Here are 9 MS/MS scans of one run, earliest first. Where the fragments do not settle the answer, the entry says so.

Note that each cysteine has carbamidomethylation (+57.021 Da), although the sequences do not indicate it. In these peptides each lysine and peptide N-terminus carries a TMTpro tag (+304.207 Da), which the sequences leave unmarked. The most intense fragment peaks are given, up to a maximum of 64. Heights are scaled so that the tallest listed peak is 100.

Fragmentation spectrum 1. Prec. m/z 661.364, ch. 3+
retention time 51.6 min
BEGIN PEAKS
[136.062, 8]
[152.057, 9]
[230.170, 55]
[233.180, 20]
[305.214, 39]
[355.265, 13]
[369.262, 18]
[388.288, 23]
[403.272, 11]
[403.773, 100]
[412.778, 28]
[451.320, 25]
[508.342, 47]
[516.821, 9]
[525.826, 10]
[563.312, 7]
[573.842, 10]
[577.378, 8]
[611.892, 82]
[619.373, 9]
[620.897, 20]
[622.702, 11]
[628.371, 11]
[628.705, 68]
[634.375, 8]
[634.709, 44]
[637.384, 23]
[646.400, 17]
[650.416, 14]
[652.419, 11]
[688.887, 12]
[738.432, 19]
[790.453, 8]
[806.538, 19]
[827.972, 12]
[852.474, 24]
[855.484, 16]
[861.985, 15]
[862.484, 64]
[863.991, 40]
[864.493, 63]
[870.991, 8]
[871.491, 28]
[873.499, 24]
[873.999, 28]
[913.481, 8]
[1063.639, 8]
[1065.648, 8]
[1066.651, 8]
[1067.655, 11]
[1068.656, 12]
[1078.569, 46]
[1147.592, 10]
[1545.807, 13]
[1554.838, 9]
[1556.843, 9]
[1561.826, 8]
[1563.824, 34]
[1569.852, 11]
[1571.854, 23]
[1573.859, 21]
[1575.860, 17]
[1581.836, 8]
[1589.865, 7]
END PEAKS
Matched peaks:
y1: 451.320
y2: 508.342
y3: 637.384
y4: 738.432
y5: 852.474
y7: 1078.569
b1++: 369.262
y3-H2O: 619.373
y8-H3PO4: 1147.592
b2-H3PO4: 806.538
b2-H3PO4++: 403.773
b4-H3PO4++: 516.821
b5-H3PO4++: 573.842
b7-H3PO4++: 688.887
precursor-H3PO4+++: 628.705
tag ion: 305.214
Likeliest peptide: KS(+79.97)PENTEGK
Estimated probability: 99%
Formula: C64[13C]21H144N15[15N]6O29P
Precursor neutral mass: 1981.070 Da
Stretches of unproven order: P3-E4

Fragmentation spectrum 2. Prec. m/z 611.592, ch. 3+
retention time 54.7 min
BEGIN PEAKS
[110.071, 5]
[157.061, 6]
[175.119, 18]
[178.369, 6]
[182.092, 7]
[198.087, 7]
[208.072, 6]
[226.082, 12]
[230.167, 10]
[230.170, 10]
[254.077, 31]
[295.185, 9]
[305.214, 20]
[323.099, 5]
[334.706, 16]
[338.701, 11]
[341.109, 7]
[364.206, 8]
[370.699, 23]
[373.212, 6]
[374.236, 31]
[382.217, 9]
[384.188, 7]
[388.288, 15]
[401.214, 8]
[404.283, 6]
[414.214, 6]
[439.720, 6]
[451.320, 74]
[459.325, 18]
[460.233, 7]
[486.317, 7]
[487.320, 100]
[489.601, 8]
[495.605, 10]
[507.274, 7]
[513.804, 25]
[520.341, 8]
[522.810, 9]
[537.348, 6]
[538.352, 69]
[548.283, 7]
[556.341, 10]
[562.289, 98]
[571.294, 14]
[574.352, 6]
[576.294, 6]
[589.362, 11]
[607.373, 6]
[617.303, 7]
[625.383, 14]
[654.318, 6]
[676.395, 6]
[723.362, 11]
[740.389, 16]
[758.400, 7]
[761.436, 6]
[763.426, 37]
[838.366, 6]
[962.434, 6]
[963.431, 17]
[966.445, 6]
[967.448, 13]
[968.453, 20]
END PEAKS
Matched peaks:
y1: 175.119
b2: 589.362
b2++: 295.185
b3: 676.395
b3++: 338.701
Likeliest peptide: RQSTRS(+79.97)ACCS(+79.97)R
Estimated probability: 45%
Other candidates: RQST(+79.97)RS(+79.97)ACCSR (20%); RQST(+79.97)RSACCS(+79.97)R (20%); none of these (15%)
The fragments leave the site open.
Precursor neutral mass: 1831.754 Da

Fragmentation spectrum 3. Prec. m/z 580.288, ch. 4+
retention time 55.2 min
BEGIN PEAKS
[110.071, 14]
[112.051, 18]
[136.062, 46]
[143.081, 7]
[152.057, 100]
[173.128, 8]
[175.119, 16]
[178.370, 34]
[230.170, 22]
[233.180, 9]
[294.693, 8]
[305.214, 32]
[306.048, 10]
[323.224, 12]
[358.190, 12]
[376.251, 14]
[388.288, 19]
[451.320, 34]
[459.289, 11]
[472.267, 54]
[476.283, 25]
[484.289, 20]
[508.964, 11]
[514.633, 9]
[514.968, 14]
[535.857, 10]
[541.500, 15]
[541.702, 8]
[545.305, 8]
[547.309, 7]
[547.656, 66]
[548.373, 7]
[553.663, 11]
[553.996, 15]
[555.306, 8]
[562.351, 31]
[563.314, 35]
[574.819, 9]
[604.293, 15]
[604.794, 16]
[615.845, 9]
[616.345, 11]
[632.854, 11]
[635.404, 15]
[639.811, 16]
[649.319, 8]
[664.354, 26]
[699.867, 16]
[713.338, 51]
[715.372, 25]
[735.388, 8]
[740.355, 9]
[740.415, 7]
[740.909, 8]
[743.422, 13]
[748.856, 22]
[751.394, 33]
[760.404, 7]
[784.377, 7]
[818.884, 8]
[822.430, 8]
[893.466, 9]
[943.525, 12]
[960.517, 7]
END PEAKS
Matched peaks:
y1: 175.119
y4: 476.283
y5: 563.314
y7: 751.394
y8: 822.430
y9: 893.466
b11++: 713.338
b12++: 748.856
b13++: 784.377
y5-H2O: 545.305
b7-H3PO4: 943.525
b7-H3PO4++: 472.267
b9-H2O++: 604.293
b10-H2O++: 639.811
b12-H3PO4++: 699.867
b13-H3PO4++: 735.388
b14-H2O++: 818.884
tag ion: 305.214
b9-H2O++ isotope: 604.794
Likeliest peptide: GTSRPGT(+79.97)PSAEAASTSSTLR
Estimated probability: 55%
Other candidates: GTS(+79.97)RPGTPSAEAASTSSTLR (20%); GT(+79.97)SRPGTPSAEAASTSSTLR (10%)
The fragments leave the site open.
Precursor neutral mass: 2317.123 Da

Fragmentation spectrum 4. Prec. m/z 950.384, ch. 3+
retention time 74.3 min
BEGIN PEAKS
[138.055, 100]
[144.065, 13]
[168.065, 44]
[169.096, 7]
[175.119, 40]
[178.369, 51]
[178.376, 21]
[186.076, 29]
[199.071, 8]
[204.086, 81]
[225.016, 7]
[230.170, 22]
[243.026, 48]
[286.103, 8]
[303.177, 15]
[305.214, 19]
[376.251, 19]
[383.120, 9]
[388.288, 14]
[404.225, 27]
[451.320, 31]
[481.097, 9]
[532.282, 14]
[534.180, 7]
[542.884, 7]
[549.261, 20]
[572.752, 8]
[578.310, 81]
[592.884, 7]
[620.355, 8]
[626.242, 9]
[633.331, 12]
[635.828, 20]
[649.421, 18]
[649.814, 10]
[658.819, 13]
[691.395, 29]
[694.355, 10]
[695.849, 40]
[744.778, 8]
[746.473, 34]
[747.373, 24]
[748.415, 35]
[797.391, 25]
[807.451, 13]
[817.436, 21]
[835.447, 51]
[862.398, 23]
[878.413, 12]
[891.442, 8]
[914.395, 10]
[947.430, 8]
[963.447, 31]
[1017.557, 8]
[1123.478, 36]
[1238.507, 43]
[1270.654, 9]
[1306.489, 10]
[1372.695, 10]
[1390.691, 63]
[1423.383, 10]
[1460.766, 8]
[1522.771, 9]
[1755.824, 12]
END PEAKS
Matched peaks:
y1: 175.119
y2: 303.177
y3: 404.225
y4: 532.282
y5: 633.331
y6: 747.373
y7: 862.398
y8: 963.447
y9: 1123.478
y10: 1238.507
b1: 376.251
b3: 578.310
b4: 691.395
b5: 748.415
b6: 835.447
b6-H2O: 817.436
b8-H3PO4: 1017.557
a6: 807.451
tag ion: 305.214
Likeliest peptide: ASDLGSVT(+79.97)DS(+79.97)DVDCTDNTQTQR
Estimated probability: 95%
Formula: C99[13C]7H176N30[15N]2O53P2S
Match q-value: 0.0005
Precursor neutral mass: 2848.130 Da
Stretches of unproven order: S2-D3, V7-V12

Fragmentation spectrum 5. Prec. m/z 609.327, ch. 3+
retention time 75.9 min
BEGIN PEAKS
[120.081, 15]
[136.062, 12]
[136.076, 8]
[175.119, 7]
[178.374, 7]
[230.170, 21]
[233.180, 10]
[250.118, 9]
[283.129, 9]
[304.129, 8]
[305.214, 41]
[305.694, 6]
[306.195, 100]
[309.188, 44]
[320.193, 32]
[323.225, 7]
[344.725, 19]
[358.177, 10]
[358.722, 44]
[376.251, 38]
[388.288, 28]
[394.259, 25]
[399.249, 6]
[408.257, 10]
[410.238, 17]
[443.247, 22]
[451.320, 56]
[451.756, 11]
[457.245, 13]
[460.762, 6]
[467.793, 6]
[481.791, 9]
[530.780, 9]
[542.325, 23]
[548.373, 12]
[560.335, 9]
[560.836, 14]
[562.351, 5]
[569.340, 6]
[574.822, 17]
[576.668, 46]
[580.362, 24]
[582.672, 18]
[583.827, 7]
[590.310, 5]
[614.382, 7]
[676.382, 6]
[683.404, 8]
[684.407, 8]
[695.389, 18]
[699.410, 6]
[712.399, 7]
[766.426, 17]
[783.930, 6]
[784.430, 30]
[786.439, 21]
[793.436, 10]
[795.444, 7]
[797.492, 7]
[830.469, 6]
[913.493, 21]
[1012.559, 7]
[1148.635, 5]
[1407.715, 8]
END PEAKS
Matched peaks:
y1: 451.320
y2: 580.362
y3: 695.389
y4: 766.426
y6: 1012.559
b3++: 358.177
b5++: 457.245
b6++: 530.780
y2-H2O: 562.351
b3-H3PO4++: 309.188
b4-H3PO4++: 358.722
b5-H3PO4++: 408.257
b6-H3PO4++: 481.791
b8-H3PO4: 1148.635
b8-H3PO4++: 574.822
precursor-H3PO4+++: 576.668
precursor++: 913.493
immonium F: 120.081
tag ion: 305.214
Likeliest peptide: RSS(+79.97)VVFADEK
Estimated probability: 85%
Other candidates: RS(+79.97)SVVFADEK (15%)
The fragments leave the site open.
Formula: C65[13C]14H131N16[15N]4O26P
Precursor neutral mass: 1824.959 Da
Stretches of unproven order: R1-S3

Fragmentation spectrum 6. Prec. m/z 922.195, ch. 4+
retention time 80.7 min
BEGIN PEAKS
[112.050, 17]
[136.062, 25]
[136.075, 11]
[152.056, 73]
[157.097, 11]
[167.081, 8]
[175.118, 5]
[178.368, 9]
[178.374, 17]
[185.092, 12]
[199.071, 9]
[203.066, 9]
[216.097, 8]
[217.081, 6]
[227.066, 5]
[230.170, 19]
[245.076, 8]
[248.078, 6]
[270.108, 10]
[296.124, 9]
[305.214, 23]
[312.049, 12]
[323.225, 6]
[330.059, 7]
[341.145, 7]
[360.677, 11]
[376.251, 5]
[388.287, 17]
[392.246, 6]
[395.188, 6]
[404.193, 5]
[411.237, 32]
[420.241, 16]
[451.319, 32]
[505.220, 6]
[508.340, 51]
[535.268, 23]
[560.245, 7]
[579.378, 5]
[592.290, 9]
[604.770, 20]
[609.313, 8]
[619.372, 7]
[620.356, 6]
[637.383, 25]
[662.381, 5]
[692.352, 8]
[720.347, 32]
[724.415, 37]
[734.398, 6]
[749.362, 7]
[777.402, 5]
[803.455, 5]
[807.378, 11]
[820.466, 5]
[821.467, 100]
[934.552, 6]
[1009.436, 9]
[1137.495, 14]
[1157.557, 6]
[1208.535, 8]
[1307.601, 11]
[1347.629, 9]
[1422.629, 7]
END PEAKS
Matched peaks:
y1: 451.319
y2: 508.340
y3: 637.383
y4: 724.415
y5: 821.467
y5++: 411.237
y6: 934.552
b1: 420.241
b2: 535.268
b3: 592.290
b4: 720.347
b5: 807.378
b7: 1009.436
b8: 1137.495
b9: 1208.535
b10: 1307.601
b11: 1422.629
b17++: 1157.557
y3-H2O: 619.372
y3-NH3: 620.356
y5-H2O: 803.455
a1: 392.246
a4: 692.352
internal-PS-CO: 157.097
internal-PS-H2O: 167.081
internal-PS: 185.092
internal-SE-H2O: 199.071
internal-SD: 203.066
internal-QS: 216.097
internal-SE: 217.081
internal-GDGK: 662.381
tag ion: 305.214
Likeliest peptide: DDGQSDSQAVDGDGKTEAS(+79.97)EALPSEGK
Estimated probability: 75%
Other candidates: DDGQSDSQAVDGDGKT(+79.97)EASEALPSEGK (20%)
The fragments leave the site open.
Precursor neutral mass: 3684.751 Da

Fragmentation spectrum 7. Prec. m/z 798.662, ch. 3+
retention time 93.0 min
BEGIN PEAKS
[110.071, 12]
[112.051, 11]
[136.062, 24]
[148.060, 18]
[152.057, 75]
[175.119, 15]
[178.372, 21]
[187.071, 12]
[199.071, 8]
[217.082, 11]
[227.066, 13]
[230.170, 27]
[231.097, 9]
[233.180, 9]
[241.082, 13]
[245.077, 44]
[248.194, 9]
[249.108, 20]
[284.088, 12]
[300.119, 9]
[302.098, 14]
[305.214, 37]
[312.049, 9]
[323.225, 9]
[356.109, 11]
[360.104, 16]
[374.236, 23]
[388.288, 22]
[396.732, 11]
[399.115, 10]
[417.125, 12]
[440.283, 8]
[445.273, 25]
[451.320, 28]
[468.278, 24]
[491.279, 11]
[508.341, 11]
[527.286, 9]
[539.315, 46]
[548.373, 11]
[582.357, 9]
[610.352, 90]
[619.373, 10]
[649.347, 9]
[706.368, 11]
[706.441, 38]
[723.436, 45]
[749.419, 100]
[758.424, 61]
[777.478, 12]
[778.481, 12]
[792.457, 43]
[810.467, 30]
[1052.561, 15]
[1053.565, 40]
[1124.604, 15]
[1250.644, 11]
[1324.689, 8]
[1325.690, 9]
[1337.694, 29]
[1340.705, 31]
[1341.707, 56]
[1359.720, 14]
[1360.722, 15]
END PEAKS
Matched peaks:
y1: 148.060
y2: 249.108
b1: 468.278
b2: 539.315
b3: 610.352
b4: 723.436
b5: 810.467
y2-H2O: 231.097
b5-H2O: 792.457
a1: 440.283
a3: 582.357
internal-DGE-H2O: 284.088
internal-DGE: 302.098
internal-DED: 360.104
internal-DGED: 417.125
tag ion: 305.214
Likeliest peptide: YAALSVDGEDEDEGDDCTE
Estimated probability: 90%
Formula: C90[13C]7H145N21[15N]2O45S
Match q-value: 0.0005
Precursor neutral mass: 2392.964 Da
Stretches of unproven order: V6-C17

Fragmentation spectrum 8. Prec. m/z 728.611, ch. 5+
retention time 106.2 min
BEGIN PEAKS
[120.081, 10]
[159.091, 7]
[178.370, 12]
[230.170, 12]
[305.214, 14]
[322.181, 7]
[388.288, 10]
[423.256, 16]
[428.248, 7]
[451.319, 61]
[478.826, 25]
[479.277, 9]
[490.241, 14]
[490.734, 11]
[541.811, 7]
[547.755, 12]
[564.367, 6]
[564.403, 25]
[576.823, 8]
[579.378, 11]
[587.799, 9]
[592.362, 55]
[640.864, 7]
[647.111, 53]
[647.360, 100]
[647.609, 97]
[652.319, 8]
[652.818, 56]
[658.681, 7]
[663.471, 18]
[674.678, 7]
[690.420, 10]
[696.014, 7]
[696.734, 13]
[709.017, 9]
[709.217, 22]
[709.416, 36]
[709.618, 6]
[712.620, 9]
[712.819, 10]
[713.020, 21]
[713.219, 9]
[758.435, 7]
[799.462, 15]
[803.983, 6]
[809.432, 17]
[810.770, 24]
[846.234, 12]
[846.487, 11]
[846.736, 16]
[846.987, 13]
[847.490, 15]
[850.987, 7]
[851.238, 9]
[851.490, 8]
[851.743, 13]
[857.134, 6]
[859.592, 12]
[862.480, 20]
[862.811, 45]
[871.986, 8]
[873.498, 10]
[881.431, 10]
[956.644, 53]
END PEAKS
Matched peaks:
y1: 451.319
y2: 564.403
y3: 663.471
y5: 859.592
y6: 956.644
y6++: 478.826
b2: 479.277
b6++: 490.241
precursor-H3PO4^5: 709.017
tag ion: 305.214
precursor-H3PO4^5 isotope: 709.217
precursor-H3PO4^5 2nd isotope: 709.416
precursor-H3PO4^5 3rd isotope: 709.618
Likeliest peptide: SSNRDDNLPLTEAVRPKT(+79.97)PPVVIK
Estimated probability: 70%
Other candidates: SSNRDDNLPLT(+79.97)EAVRPKTPPVVIK (20%)
The fragments leave the site open.
Precursor neutral mass: 3638.019 Da

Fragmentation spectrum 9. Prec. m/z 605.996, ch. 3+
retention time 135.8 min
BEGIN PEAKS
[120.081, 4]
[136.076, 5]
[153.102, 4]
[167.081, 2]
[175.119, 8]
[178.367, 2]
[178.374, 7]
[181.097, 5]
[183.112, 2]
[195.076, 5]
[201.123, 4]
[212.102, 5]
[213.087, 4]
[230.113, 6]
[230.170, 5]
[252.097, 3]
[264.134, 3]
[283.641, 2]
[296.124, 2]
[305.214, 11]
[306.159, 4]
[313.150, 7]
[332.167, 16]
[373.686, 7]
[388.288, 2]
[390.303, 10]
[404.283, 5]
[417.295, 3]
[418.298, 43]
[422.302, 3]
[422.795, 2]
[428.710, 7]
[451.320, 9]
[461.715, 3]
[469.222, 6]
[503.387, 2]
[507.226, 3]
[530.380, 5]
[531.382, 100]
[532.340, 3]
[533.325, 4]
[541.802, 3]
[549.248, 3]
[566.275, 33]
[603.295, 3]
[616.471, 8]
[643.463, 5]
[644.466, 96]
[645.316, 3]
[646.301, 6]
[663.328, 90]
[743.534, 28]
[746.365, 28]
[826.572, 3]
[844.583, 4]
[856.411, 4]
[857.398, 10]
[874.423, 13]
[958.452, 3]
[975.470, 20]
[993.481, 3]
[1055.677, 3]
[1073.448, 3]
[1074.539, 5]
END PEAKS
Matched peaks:
y1: 175.119
y2: 306.159
y3: 469.222
y4: 566.275
y4++: 283.641
y5: 663.328
y5++: 332.167
y8: 1073.448
b1: 418.298
b2: 531.382
b3: 644.466
b4: 743.534
b5: 844.583
y4-NH3: 549.248
y5-NH3: 646.301
y6-H3PO4: 746.365
y6-H3PO4++: 373.686
y7-H3PO4: 874.423
y8-H3PO4: 975.470
y9-H3PO4: 1074.539
b5-H2O: 826.572
b7-H3PO4: 1055.677
a1: 390.303
a2: 503.387
a3: 616.471
internal-VT-H2O: 183.112
internal-VT: 201.123
internal-TQ-H2O: 212.102
internal-TQ: 230.113
immonium Y: 136.076
tag ion: 305.214
Likeliest peptide: ILIVTQT(+79.97)PPYMR
Estimated probability: 99%
Formula: C74[13C]7H136N17[15N]2O23PS
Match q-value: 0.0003
Precursor neutral mass: 1814.966 Da
Stretches of unproven order: Q6-T7

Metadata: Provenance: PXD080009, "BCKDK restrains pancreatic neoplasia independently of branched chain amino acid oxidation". Sampled organism(s): Mus musculus. Mouse pancreas tissue from a KRAS G12D PanIN model was analysed to study the role of BCKDK and BCKDH complex loss in pancreatic neoplasia. Phosphopeptides were enriched and quantified with TMT 16-plex labelling. Peptides were generated by digestion with trypsin. Acquisition details: instrument Orbitrap Fusion Lumos, fragmentation HCD.